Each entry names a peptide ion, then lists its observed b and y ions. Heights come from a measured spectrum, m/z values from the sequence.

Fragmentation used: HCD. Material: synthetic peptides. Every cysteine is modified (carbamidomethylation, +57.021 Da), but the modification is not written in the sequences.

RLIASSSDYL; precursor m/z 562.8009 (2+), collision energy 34
132.10; 190 "y(1)",
270.19; 10 "b(2)",
295.17; 140 "y(2)",
383.28; 70 "b(3)",
454.31; 90 "b(4)",
541.35; 70 "b(5)",
628.38; 50 "b(6)",
715.41; 50 "b(7)",
830.44; 1000 "b(8)",
993.50; 110 "b(9)"

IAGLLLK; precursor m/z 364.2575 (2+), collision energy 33
147.11; 360 "y(1)",
185.13; 200 "b(2)",
242.15; 780 "b(3)",
260.20; 690 "y(2)",
355.23; 580 "b(4)",
373.28; 260 "y(3)",
468.32; 80 "b(5)",
486.36; 60 "y(4)",
543.39; 490 "y(5)",
614.42; 1000 "y(6)"

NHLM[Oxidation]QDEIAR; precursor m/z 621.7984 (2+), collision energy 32
175.12; 140 "y(1)",
246.16; 50 "y(2)",
252.11; 1000 "b(2)",
359.24; 80 "y(3)",
365.19; 300 "b(3)",
366.19; 30 "y(6)(2+)",
488.28; 180 "y(4)",
496.25; 10 "y(8)(2+)",
512.23; 40 "b(4)",
564.78; 320 "y(9)(2+)",
603.31; 90 "y(5)",
640.29; 20 "b(5)",
731.37; 200 "y(6)",
755.31; 40 "b(6)",
878.40; 310 "y(7)",
884.36; 40 "b(7)",
991.49; 350 "y(8)",
997.44; 20 "b(8)",
1068.48; 10 "b(9)"

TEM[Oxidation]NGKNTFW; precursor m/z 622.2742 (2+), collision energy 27
205.10; 1000 "y(1)",
231.10; 360 "b(2)",
352.17; 290 "y(2)",
378.13; 80 "b(3)",
396.17; 30 "b(7)(2+)",
446.70; 170 "b(8)(2+)",
492.18; 40 "b(4)",
507.23; 160 "y(8)(2+)",
549.20; 30 "b(5)",
677.29; 40 "b(6)",
695.35; 50 "y(5)",
752.37; 140 "y(6)",
791.34; 140 "b(7)",
866.42; 230 "y(7)",
892.38; 370 "b(8)",
1013.45; 300 "y(8)",
1039.45; 530 "b(9)"

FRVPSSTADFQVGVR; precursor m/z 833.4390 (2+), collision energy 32
175.12; 360 "y(1)",
304.18; 290 "b(2)",
331.21; 40 "y(3)",
403.25; 140 "b(3)",
430.28; 30 "y(4)",
554.77; 20 "b(10)(2+)",
618.80; 30 "b(11)(2+)",
632.32; 160 "y(12)(2+)",
681.85; 40 "y(13)(2+)",
705.40; 1000 "y(6)",
759.90; 30 "y(14)(2+)",
820.43; 80 "y(7)",
846.45; 30 "b(8)",
891.47; 40 "y(8)",
961.47; 910 "b(9)",
992.52; 90 "y(9)",
1079.55; 40 "y(10)",
1108.54; 30 "b(10)",
1166.58; 90 "y(11)",
1236.60; 90 "b(11)",
1263.63; 570 "y(12)",
1335.67; 80 "b(12)",
1362.70; 190 "y(13)",
1491.76; 80 "b(14)"

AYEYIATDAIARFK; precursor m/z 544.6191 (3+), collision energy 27
147.11; 10 "y(1)",
235.11; 330 "b(2)",
294.18; 20 "y(2)",
353.22; 20 "y(6)(2+)",
364.15; 100 "b(3)",
410.74; 20 "y(7)(2+)",
450.28; 20 "y(3)",
461.26; 60 "y(8)(2+)",
496.78; 240 "y(9)(2+)",
521.32; 60 "y(4)",
527.21; 20 "b(4)",
553.32; 270 "y(10)(2+)",
634.40; 40 "y(5)",
634.85; 530 "y(11)(2+)",
699.37; 1000 "y(12)(2+)",
705.44; 60 "y(6)",
780.91; 120 "y(13)(2+)",
820.47; 40 "y(7)",
921.52; 60 "y(8)",
992.55; 90 "y(9)",
1105.64; 20 "y(10)"

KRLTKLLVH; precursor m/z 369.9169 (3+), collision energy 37
156.08; 1000 "y(1)",
199.65; 10 "b(3)(2+)",
255.15; 190 "y(2)",
285.20; 50 "b(2)",
368.23; 80 "y(3)",
370.76; 30 "b(6)(2+)",
398.29; 10 "b(3)",
481.31; 80 "y(4)",
499.34; 90 "b(4)",
609.41; 10 "y(5)",
627.43; 70 "b(5)",
740.51; 20 "b(6)"

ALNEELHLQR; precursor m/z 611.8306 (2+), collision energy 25
175.12; 130 "y(1)",
185.13; 190 "b(2)",
299.17; 110 "b(3)",
303.18; 220 "y(2)",
398.23; 20 "y(6)(2+)",
416.26; 250 "y(3)",
428.21; 80 "b(4)",
462.75; 70 "y(7)(2+)",
519.77; 1000 "y(8)(2+)",
553.32; 530 "y(4)",
557.26; 130 "b(5)",
576.31; 210 "y(9)(2+)",
666.40; 360 "y(5)",
670.34; 70 "b(6)",
795.45; 340 "y(6)",
807.40; 170 "b(7)",
920.48; 140 "b(8)",
924.49; 270 "y(7)",
1038.53; 390 "y(8)",
1048.54; 110 "b(9)"

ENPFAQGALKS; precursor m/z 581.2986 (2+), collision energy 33
106.05; 20 "y(1)",
234.14; 270 "y(2)",
244.09; 330 "b(2)",
341.15; 20 "b(3)",
347.23; 70 "y(3)",
411.23; 10 "y(8)(2+)",
418.27; 30 "y(4)",
459.76; 1000 "y(9)(2+)",
475.29; 220 "y(5)",
488.21; 10 "b(4)",
516.78; 20 "y(10)(2+)",
559.25; 10 "b(5)",
603.35; 130 "y(6)",
674.38; 410 "y(7)",
821.45; 200 "y(8)",
918.50; 540 "y(9)"

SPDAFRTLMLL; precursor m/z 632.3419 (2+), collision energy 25
132.10; 200 "y(1)",
185.09; 70 "b(2)",
245.19; 470 "y(2)",
300.12; 80 "b(3)",
371.16; 70 "b(4)",
376.23; 70 "y(3)",
444.73; 140 "b(8)(2+)",
510.25; 500 "b(9)(2+)",
566.79; 670 "b(10)(2+)",
588.83; 210 "y(10)(2+)",
746.46; 50 "y(6)",
888.46; 300 "b(8)",
893.53; 160 "y(7)",
964.56; 100 "y(8)",
1019.50; 1000 "b(9)",
1079.59; 140 "y(9)",
1132.58; 240 "b(10)"

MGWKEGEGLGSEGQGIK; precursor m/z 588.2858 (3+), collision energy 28
147.11; 80 "y(1)",
189.07; 80 "b(2)",
317.22; 80 "y(3)",
359.69; 60 "y(7)(2+)",
375.15; 50 "b(3)",
388.20; 40 "y(8)(2+)",
438.19; 60 "b(8)(2+)",
444.74; 30 "y(9)(2+)",
445.28; 20 "y(4)",
494.73; 30 "b(9)(2+)",
502.30; 270 "y(5)",
523.24; 20 "b(10)(2+)",
631.34; 210 "y(6)",
689.31; 40 "b(6)",
694.85; 110 "y(14)(2+)",
718.37; 240 "y(7)",
775.39; 1000 "y(8)",
787.89; 130 "y(15)(2+)",
816.40; 410 "y(16)(2+)",
818.35; 70 "b(7)",
875.37; 410 "b(8)",
888.48; 40 "y(9)",
945.50; 60 "y(10)",
988.46; 80 "b(9)",
1045.48; 30 "b(10)",
1131.56; 40 "y(12)",
1260.61; 40 "y(13)"

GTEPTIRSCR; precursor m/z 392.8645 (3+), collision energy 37
159.08; 150 "b(2)",
175.12; 150 "y(1)",
289.65; 90 "y(4)(2+)",
335.15; 40 "y(2)",
346.19; 120 "y(5)(2+)",
396.71; 270 "y(6)(2+)",
422.18; 210 "y(3)",
445.24; 1000 "y(7)(2+)",
509.76; 130 "y(8)(2+)"

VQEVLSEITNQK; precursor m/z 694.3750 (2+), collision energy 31
147.11; 40 "y(1)",
228.13; 1000 "b(2)",
275.17; 70 "y(2)",
357.18; 890 "b(3)",
389.21; 220 "y(3)",
456.25; 180 "b(4)",
490.26; 390 "y(4)",
569.33; 40 "b(5)",
603.35; 250 "y(5)",
644.84; 20 "y(11)(2+)",
732.39; 190 "y(6)",
785.40; 20 "b(7)",
819.42; 810 "y(7)",
932.50; 810 "y(8)",
1031.57; 410 "y(9)",
1160.62; 830 "y(10)",
1288.67; 20 "y(11)"

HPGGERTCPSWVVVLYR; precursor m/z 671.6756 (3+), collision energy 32
175.12; 90 "y(1)",
235.12; 260 "b(2)",
338.18; 30 "y(2)",
451.27; 50 "y(3)",
550.33; 80 "y(4)",
649.40; 150 "y(5)",
732.35; 20 "b(13)(2+)",
748.47; 90 "y(6)",
768.41; 30 "y(12)(2+)",
861.44; 100 "y(14)(2+)",
889.95; 380 "y(15)(2+)",
934.55; 50 "y(7)",
938.48; 1000 "y(16)(2+)",
1021.58; 10 "y(8)",
1118.64; 40 "y(9)"